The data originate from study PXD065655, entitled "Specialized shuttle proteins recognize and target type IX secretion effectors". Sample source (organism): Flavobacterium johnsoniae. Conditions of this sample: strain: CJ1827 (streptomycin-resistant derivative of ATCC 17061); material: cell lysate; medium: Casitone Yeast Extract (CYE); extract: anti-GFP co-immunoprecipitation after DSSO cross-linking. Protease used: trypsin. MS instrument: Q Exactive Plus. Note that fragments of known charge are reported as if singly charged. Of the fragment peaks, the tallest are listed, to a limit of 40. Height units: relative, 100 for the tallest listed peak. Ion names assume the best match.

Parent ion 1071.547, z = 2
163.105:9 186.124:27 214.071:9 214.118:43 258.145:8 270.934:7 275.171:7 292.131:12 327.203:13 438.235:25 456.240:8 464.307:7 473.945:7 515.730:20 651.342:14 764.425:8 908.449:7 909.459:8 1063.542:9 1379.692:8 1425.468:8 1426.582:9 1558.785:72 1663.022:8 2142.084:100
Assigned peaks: 275.171 y2 +QK, 438.235 y3 +Y, 651.342 y5 +NV, 764.425 y6 +L, 1558.785 y12, 908.449 y14++ +EQ, 214.118 b2 +NV, 327.203 b3 +L, 456.240 b4 +E, 258.145 y2-NH3, 186.124 a2, 2142.084 prec, 292.131 internal QY
Putative peptide: NVLEQPYKDQYLNVYQK
Confidence: 99%
Not ruled out: n/a
Elemental formula: C98H148N24O30; Calculated mass: 2141.0793 Da; Neutral mass: 2141.079 Da; Residues the ladder does not order: N1-V2, P6-Y11, N13-V14, Q16-K17